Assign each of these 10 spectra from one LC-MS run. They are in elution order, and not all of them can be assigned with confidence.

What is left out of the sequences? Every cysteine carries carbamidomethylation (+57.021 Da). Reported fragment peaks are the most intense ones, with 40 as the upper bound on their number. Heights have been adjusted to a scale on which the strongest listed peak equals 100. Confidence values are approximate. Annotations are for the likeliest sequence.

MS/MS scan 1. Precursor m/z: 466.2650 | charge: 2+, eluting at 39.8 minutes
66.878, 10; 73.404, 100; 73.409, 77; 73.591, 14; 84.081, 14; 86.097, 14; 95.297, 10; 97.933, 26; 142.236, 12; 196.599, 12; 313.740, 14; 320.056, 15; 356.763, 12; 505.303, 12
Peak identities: 86.097 L/I immonium; 84.081 K-NH3 immonium; 505.303 y5
Suggested sequence: NLQATGLSK, about even

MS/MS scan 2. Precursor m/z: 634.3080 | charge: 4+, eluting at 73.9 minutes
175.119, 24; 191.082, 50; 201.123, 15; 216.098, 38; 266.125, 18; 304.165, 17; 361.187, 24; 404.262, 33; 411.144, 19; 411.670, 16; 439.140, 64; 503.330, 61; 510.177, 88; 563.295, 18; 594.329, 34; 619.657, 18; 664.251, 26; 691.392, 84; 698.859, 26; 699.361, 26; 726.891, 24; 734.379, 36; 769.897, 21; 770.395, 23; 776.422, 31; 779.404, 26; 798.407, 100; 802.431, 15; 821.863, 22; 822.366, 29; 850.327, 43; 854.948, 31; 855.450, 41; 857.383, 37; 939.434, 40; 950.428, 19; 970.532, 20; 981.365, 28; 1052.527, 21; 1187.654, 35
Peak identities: no assignments
Suggested sequence: none found

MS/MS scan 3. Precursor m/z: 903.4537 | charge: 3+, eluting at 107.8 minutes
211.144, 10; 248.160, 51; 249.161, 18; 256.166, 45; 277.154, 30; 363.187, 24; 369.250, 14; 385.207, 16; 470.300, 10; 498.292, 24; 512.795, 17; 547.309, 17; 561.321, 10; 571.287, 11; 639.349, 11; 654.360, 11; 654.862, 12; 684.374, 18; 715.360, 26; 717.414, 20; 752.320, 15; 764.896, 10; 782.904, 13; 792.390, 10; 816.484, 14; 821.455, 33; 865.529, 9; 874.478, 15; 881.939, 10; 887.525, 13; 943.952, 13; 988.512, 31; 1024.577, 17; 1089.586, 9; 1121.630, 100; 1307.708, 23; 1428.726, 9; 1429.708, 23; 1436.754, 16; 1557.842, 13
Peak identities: no assignments
Suggested sequence: no confident match

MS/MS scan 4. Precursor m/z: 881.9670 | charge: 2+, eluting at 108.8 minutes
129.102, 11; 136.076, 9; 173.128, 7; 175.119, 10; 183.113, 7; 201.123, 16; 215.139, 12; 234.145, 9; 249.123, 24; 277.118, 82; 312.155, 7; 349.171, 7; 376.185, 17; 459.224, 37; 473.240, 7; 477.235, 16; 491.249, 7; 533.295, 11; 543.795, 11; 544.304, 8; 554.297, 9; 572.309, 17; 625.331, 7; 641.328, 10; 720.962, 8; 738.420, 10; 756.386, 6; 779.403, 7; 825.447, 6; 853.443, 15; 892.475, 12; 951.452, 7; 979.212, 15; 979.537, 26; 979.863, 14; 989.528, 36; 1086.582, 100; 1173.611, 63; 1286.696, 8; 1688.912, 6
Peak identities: no assignments
Suggested sequence: no confident match

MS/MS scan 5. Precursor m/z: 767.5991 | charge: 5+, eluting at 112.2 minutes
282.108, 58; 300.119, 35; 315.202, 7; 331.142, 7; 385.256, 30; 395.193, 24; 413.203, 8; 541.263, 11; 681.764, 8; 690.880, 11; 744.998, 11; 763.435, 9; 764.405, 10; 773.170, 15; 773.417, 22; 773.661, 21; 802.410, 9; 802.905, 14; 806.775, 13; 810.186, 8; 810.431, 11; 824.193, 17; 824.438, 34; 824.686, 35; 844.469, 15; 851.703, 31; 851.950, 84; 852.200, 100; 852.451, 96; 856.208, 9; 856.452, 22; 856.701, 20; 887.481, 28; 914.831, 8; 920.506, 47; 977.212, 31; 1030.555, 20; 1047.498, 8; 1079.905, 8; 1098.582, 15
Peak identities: no assignments
Suggested sequence: none found

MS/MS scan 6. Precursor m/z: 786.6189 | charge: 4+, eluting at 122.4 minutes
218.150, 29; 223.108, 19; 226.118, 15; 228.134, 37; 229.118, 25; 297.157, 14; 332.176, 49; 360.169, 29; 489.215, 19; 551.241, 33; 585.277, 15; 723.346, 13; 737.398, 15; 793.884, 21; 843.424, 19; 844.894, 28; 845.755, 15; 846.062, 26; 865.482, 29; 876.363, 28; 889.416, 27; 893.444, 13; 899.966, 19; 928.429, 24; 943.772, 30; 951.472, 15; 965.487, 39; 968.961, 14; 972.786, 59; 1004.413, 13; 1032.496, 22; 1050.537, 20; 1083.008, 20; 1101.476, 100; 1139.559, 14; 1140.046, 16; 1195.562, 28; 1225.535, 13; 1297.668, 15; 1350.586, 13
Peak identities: 972.786 y24 3+; 228.134 b2; 943.772 y23 3+; 218.150 y2; 889.416 y22 3+; 1083.008 y18 2+; 968.961 y16 2+; 297.157 b3-H2O; 1139.559 y19 2+
Suggested sequence: NLSYMEQLLDDVNRAEQDRFEETEAK, highly likely

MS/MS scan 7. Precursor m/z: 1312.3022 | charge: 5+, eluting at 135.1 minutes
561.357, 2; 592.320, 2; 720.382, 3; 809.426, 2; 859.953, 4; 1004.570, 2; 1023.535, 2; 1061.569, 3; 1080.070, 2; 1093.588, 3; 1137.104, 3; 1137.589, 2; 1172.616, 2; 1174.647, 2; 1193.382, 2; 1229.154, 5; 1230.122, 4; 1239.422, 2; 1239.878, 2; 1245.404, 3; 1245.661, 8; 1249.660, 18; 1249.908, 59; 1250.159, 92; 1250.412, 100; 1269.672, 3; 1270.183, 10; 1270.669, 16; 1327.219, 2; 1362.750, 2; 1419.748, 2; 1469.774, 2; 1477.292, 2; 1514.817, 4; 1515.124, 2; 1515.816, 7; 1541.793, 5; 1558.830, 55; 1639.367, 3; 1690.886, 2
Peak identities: no assignments
Suggested sequence: not identified

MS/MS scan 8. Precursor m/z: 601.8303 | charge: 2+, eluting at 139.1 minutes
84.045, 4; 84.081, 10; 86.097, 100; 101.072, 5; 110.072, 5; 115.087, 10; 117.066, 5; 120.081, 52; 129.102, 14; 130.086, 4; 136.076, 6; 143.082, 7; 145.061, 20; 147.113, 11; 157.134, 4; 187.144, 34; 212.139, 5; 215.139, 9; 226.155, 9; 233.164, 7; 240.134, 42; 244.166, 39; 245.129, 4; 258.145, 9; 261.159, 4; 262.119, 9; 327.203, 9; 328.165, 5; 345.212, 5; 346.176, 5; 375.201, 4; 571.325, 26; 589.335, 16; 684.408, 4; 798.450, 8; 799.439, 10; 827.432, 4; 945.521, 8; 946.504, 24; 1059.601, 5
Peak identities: no assignments
Suggested sequence: no reliable match

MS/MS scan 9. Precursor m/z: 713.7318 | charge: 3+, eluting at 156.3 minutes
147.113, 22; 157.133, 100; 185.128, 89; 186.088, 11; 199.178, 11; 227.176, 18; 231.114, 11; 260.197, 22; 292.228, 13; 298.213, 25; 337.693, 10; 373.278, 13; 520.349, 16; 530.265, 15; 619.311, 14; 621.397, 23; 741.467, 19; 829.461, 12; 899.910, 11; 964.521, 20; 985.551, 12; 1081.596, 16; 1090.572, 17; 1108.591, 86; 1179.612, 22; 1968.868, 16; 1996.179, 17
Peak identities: no assignments
Suggested sequence: unidentified

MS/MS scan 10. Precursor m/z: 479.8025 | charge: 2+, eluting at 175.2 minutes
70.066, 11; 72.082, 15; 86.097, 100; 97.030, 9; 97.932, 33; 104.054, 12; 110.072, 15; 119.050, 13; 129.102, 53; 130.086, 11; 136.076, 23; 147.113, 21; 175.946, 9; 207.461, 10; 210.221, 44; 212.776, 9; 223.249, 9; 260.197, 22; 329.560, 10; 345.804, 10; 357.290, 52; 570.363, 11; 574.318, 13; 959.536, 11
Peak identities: no assignments
Suggested sequence: no peptide assigned

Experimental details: Sampled organism(s): Nematostella vectensis. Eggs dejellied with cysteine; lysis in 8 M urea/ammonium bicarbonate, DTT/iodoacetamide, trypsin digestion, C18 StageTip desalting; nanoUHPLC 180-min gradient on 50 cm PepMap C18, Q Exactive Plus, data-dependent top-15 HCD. Peptides were produced with trypsin as the protease. Fragmented using HCD.